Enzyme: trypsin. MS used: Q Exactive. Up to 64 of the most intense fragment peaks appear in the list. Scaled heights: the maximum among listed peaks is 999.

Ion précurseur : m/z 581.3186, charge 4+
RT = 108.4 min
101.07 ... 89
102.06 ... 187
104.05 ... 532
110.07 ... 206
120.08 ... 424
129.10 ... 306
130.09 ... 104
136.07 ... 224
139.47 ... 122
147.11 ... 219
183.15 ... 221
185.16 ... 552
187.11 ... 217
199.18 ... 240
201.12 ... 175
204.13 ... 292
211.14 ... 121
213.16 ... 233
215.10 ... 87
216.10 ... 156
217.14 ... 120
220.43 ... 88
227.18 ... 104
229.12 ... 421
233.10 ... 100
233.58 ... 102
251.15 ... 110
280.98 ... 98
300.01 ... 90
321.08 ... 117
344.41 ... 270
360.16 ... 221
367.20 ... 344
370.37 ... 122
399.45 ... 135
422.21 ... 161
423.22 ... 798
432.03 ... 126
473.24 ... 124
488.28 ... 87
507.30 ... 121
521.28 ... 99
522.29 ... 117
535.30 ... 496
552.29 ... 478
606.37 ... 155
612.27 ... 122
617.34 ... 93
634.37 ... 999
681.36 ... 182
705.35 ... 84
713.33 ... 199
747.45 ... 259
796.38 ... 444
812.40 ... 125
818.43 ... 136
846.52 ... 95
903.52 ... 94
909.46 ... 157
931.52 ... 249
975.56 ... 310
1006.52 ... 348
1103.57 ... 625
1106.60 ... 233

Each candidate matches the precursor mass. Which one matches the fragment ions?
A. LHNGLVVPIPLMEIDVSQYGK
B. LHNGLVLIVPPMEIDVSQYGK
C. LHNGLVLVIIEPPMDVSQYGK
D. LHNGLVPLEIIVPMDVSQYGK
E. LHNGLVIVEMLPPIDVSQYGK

Choice E (LHNGLVIVEMLPPIDVSQYGK). Per candidate, the matched b and y ions number 10 for A, 11 for B, 11 for C, 9 for D and 18 for E.

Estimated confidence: 99%
Marked peaks:
ion	m/z
b6	634.37
int(PPID)	423.22
y10	1103.57
int(LV-CO)	185.16
immonium M	104.05
b5	535.30
y10^2	552.29
y7	796.38
int(VE)	229.12
y9	1006.52
y3	367.20
b9	975.56
y1-H2O	129.10
y2	204.13
b7	747.45
b10	1106.60
int(LV)	213.16
immonium Y	136.07
int(VEM)	360.16
int(LP-CO)	183.15
y1	147.11
y2-NH3	187.11
immonium H	110.07
immonium E	102.06
y6	681.36
int(VE-CO)	201.12
b4	422.21
y8	909.46
int(SQ)	216.10
a6	606.37
int(IVEM)	473.24
int(LP)	211.14
a5	507.30
int(PPIDV)	522.29
b2	251.15
y1-NH3	130.09
b8	846.52
b6-NH3	617.34
immonium Q	101.07
b9^2	488.28
int(DV)	215.10